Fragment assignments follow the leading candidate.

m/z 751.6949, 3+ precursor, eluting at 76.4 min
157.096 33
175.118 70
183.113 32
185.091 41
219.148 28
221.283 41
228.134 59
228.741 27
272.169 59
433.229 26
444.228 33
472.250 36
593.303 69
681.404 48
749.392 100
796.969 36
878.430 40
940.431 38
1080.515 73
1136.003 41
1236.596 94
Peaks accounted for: 175.12 -> y1; 272.17 -> y2; 593.30 -> y5; 749.39 -> y7; 878.43 -> y8; 1080.52 -> y10; 1236.60 -> y12; 228.13 -> b3; 157.10 -> int GV
Best candidate: GAVFTFAADHGVAMEGVSAYPR
Reliability: 90%
Formula: C101H149N27O30S | Theoretical neutral mass: 2252.0684 Da | Measured neutral mass: 2252.063 Da | Residues the ladder does not order: G1-V3, F4-H10, G11-V12, A13-M14, G16-V17, S18-Y20

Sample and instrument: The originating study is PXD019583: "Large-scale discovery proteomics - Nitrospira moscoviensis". Derived from Nitrospira moscoviensis. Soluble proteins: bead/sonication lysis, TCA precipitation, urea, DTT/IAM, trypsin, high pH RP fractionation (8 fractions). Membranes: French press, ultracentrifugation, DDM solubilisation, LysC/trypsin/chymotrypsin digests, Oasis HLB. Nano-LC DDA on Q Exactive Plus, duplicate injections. The sample: run type: fraction series; strain: M-1; genome: NZ_CP011801.1; material: cells; medium: NOB mineral salts medium with nitrite; setting: membrane bioreactor, steady state; extract: soluble protein fraction, high pH reversed-phase fractionated; fraction: high pH fraction 8. Proteolysis: trypsin.